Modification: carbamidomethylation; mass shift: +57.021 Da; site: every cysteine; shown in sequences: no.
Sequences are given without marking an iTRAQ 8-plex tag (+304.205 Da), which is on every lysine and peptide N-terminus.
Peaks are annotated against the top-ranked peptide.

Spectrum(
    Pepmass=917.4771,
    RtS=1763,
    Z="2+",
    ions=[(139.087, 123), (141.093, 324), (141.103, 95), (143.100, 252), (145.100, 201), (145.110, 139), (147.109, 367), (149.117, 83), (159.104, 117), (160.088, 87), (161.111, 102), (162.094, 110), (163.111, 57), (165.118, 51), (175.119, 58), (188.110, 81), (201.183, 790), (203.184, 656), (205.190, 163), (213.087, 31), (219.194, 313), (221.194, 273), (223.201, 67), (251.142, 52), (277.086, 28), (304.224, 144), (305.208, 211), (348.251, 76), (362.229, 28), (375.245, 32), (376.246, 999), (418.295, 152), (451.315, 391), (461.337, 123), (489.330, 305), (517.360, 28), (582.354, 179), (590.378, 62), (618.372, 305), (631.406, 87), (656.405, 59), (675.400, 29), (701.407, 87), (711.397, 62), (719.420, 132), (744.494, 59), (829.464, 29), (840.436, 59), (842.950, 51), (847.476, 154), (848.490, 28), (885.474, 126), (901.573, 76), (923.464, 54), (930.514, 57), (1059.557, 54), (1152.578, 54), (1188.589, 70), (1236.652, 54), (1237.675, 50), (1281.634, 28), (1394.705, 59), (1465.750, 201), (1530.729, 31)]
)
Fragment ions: 451.315 y1+ +K | 582.354 y2+ +M | 711.397 y3+ +E | 840.436 y4+ +E | 376.246 b1+ +A | 489.330 b2+ +L | 618.372 b3+ +E | 719.420 b4+ +T | 847.476 b5+ +Q | 1152.578 y7-CH4SO+ | 1394.705 y9-CH4SO+ | 701.407 b4-H2O+ | 829.464 b5-H2O+ | 930.514 b6-CH4SO+ | 1059.557 b7-CH4SO+ | 1188.589 b8-CH4SO+ | 348.251 a1+ | 461.337 a2+ | 590.378 a3+ | 885.474 prec-CH4SO++ | 305.208 cleaved tag
Interpretation: ALETQM[+15.9949]EEMK
Reliability: 99%
Not ruled out: nothing close
Mods: oxidation on M6
Formula: C63[13C]14H132N18[15N]2O26S2
Calculated mass: 1832.9473 Da
Precursor error: -4.2 ppm
Matched intensity: 38%
Cleavages seen: 9 of 9
Protein: Myosin-11 (MYH11, P35749)
Protein's organism: Homo sapiens

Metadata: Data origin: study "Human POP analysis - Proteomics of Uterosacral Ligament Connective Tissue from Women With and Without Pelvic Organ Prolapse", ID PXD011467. This sample is of Homo sapiens origin. The study looks for proteins that differ in uterosacral ligament connective tissue between women with pelvic organ prolapse and control women. Tissue from four prolapse patients and four controls was labelled with iTRAQ, and the labelled samples were pooled and analysed together; candidates were checked by western blot. Recorded for this sample: material: uterosacral ligament connective tissue. Proteolytic enzyme: trypsin. These spectra were measured on Q Exactive.